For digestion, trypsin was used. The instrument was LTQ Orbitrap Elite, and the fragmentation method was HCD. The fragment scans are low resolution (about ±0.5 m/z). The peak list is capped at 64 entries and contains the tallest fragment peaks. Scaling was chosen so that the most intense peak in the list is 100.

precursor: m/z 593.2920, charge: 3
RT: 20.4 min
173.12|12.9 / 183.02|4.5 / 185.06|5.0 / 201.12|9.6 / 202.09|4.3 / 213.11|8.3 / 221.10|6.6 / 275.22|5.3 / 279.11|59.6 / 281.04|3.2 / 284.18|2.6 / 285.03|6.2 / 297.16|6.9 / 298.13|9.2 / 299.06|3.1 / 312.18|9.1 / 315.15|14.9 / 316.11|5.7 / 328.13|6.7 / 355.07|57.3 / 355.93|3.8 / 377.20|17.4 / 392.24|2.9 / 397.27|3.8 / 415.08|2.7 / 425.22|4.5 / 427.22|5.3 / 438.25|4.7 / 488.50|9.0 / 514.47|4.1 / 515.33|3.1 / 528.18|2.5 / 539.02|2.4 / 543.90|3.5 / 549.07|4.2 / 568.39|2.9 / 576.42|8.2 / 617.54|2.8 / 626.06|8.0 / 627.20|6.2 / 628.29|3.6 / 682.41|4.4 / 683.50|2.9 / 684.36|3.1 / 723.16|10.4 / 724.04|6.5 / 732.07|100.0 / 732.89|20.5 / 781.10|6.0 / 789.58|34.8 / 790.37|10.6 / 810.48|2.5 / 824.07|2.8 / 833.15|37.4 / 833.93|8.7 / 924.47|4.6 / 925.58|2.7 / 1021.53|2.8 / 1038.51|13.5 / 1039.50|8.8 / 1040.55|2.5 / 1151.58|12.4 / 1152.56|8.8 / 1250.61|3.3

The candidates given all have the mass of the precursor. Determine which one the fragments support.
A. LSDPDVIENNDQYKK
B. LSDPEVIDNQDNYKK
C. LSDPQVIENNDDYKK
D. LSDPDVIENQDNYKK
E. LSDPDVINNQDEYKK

(E)

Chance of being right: 99%
Peak annotations:
275.22 y2
438.25 y3
284.18 y4^2+
682.41 y5
810.48 y6
924.47 y7
1038.51 y8
1151.58 y9
576.42 y9^2+
1250.61 y10
626.06 y10^2+
732.07 y12^2+
488.50 y12^3+
789.58 y13^2+
833.15 y14^2+
201.12 b2
528.18 b5
298.13 b3-18
173.12 a2
925.58 y7 13C
1039.50 y8 13C
1152.56 y9 13C